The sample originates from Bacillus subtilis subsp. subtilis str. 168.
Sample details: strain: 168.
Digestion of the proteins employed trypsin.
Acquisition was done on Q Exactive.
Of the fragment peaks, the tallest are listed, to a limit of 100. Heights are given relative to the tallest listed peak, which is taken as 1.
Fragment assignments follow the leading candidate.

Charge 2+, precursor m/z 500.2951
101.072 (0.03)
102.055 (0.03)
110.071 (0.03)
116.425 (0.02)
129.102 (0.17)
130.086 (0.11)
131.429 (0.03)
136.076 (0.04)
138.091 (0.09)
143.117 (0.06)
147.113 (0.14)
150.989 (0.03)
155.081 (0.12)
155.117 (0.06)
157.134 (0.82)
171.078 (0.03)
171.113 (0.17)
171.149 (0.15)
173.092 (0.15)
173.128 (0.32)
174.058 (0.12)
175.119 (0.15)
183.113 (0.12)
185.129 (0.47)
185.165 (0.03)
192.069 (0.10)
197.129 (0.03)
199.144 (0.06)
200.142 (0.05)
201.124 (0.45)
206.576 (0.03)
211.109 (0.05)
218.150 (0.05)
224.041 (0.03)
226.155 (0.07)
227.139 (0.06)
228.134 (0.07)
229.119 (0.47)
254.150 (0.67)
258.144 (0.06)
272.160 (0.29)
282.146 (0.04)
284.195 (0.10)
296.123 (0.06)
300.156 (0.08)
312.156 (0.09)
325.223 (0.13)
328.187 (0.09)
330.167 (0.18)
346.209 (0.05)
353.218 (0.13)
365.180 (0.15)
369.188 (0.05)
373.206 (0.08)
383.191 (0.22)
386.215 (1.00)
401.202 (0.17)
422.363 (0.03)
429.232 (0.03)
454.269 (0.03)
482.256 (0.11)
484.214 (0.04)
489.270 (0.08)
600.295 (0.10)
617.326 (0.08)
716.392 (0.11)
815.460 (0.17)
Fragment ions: 147.113 (y1+); 346.209 (y3+); 489.270 (y4+); 617.326 (y5+); 716.392 (y6+); 815.460 (y7+); 185.129 (b2+); 284.195 (b3+); 129.102 (y1-H2O+); 130.086 (y1-NH3+); 258.144 (y2-NH3+); 600.295 (y5-NH3+); 300.156 (y5-H2O++); 157.134 (a2+); 101.072 (imm. Q)
First choice: AIVVQE[Methyl]AQK (fairly high)
Molecular formula: C44H78N12O14; Calculated monoisotopic mass: 998.5760 Da; Precursor error: -0.4 ppm; Intensity explained: 27%; Backbone bonds with an ion: 6 of 8; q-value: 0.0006; Taxon: Bacillus subtilis